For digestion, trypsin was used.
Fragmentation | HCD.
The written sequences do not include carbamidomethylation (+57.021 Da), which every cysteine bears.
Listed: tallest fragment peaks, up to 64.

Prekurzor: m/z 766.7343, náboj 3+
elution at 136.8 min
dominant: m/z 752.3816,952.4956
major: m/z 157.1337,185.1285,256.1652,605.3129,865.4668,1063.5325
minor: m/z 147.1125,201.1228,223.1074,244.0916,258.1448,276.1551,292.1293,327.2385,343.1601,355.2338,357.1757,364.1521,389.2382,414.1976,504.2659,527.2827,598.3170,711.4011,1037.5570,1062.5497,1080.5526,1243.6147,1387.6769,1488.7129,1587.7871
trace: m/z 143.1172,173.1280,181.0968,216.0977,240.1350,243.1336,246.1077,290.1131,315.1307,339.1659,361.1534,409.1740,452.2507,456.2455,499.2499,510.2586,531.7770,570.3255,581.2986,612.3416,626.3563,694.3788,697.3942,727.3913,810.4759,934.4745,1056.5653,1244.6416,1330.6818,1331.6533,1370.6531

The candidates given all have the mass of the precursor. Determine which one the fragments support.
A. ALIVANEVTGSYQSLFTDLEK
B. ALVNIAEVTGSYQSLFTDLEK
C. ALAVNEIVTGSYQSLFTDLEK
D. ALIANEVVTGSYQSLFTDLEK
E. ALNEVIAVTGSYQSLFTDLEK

Chosen: C (ALAVNEIVTGSYQSLFTDLEK).

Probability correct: 99%
Peak identities:
- y1, 147.1125
- a2, 157.1337
- internal-VT-CO, 173.1280
- b2, 185.1285
- internal-VT, 201.1228
- internal-QS, 216.0977
- internal-EI, 243.1336
- internal-NE, 244.0916
- internal-TGS, 246.1077
- b3, 256.1652
- y2-H2O, 258.1448
- y2, 276.1551
- internal-YQ, 292.1293
- a4, 327.2385
- internal-NEI-H2O, 339.1659
- internal-VNE, 343.1601
- b4, 355.2338
- internal-NEI, 357.1757
- internal-FTD, 364.1521
- y3, 389.2382
- internal-TGSY, 409.1740
- internal-AVNE, 414.1976
- b5-NH3, 452.2507
- internal-VNEI, 456.2455
- y4, 504.2659
- y9-H2O^2+, 531.7770
- a6, 570.3255
- b6, 598.3170
- y5, 605.3129
- b7-NH3, 694.3788
- b7, 711.4011
- y6, 752.3816
- b8, 810.4759
- y7, 865.4668
- y8, 952.4956
- b11-H2O, 1037.5570
- y9-H2O, 1062.5497
- y9-NH3, 1063.5325
- y9, 1080.5526
- y10, 1243.6147
- y12-NH3, 1370.6531
- y12, 1387.6769
- y13, 1488.7129
- y14, 1587.7871